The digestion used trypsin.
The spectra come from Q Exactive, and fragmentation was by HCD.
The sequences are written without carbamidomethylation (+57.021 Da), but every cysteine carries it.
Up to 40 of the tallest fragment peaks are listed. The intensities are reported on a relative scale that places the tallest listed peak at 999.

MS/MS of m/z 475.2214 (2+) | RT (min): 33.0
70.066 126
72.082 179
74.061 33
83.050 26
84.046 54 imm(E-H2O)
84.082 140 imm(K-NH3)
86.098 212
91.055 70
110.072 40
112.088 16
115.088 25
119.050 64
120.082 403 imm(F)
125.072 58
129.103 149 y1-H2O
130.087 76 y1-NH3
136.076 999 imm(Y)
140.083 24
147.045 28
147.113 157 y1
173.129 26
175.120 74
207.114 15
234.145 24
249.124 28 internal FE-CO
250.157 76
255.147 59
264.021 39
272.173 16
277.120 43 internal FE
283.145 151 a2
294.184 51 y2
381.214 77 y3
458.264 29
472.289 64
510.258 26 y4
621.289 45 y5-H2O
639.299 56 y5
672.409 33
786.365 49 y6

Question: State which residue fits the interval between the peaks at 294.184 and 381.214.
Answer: The observed gap, 87.030, agrees with the residue mass of serine (S), 87.032.

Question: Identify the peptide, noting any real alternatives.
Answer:
#1 YFEESFK (prob. 0.99)